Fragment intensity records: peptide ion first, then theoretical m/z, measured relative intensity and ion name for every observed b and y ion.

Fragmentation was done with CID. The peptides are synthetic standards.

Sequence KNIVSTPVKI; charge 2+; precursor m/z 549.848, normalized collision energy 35
243.145 <7> = b2
260.197 <18> = y2
356.229 <8> = b3
455.298 <23> = b4
456.318 <22> = y4
484.300 <6> = b9^2
542.330 <9> = b5
557.366 <3> = y5
643.377 <18> = b6
644.398 <31> = y6
740.430 <2> = b7
743.466 <29> = y7
839.499 <100> = b8
856.550 <21> = y8
967.594 <8> = b9
970.593 <63> = y9

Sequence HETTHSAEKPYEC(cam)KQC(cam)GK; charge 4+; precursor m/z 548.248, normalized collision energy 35
204.134 <5> = y2
231.770 <2> = b6^3
260.788 <5> = y6^3
267.109 <14> = b2
303.635 <14> = b5^2
310.663 <5> = y5^2
347.151 <14> = b6^2
364.165 <12> = y3
373.512 <12> = b10^3
382.670 <7> = b7^2
390.678 <60> = y6^2
427.867 <12> = b11^3
433.206 <9> = y10^3
447.191 <9> = b8^2
455.199 <7> = y7^2
469.204 <21> = b4
470.881 <9> = b12^3
476.220 <19> = y11^3
492.223 <14> = y4
499.899 <9> = y12^3
511.239 <16> = b9^2
524.225 <16> = b13^3
528.910 <44> = y13^3
536.731 <100> = y8^2
559.765 <7> = b10^2
566.923 <14> = b14^3
574.596 <7> = y14^3
585.258 <23> = y9^2
606.263 <7> = b5
608.279 <7> = y15^3
609.609 <9> = b15^3
620.318 <19> = y5
641.297 <7> = b11^2
641.961 <23> = y16^3
649.305 <16> = y10^2
662.953 <16> = b16^3
681.960 <33> = b17^3
684.975 <12> = y17^3
693.295 <7> = b6
705.818 <30> = b12^2
713.826 <19> = y11^2
749.345 <49> = y12^2
764.332 <12> = b7
780.349 <16> = y6
785.833 <5> = b13^2
792.861 <81> = y13^2
849.881 <2> = b14^2
893.375 <5> = b8
909.392 <5> = y7
1169.508 <7> = y9

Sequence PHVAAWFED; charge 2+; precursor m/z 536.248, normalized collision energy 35
235.119 <8> = b2
263.087 <8> = y2
331.674 <4> = b6^2
334.187 <4> = b3
405.224 <23> = b4
410.156 <58> = y3
469.730 <77> = b8^2
476.262 <38> = b5
487.722 <19> = y8^2
596.235 <23> = y4
662.341 <100> = b6
667.272 <8> = y5
809.409 <35> = b7
938.452 <12> = b8

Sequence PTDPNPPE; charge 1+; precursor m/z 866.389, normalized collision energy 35
245.113 <2> = y2
314.135 <7> = b3
342.166 <100> = y3
411.187 <14> = b4
456.209 <4> = y4
525.230 <66> = b5
553.262 <40> = y5
622.283 <23> = b6
668.289 <13> = y6
719.336 <4> = b7
769.336 <2> = y7

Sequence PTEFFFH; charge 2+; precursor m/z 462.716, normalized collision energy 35
156.077 <25> = y1
199.108 <27> = b2
299.145 <2> = y4^2
303.145 <13> = y2
328.150 <13> = b3
363.666 <4> = y5^2
414.190 <3> = y6^2
450.214 <24> = y3
475.219 <10> = b4
597.282 <45> = y4
622.287 <10> = b5
726.325 <100> = y5
769.356 <19> = b6
827.372 <43> = y6

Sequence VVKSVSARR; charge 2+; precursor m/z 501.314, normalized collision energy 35
175.119 <42> = y1
199.144 <8> = b2
245.148 <2> = y4^2
257.173 <3> = b5^2
294.682 <3> = y5^2
327.239 <14> = b3
331.220 <3> = y2
338.198 <14> = y6^2
402.257 <100> = y3
414.271 <16> = b4
451.780 <33> = y8^2
489.289 <21> = y4
513.340 <5> = b5
588.358 <30> = y5
600.372 <4> = b6
671.409 <2> = b7
675.390 <26> = y6
803.485 <13> = y7
827.510 <64> = b8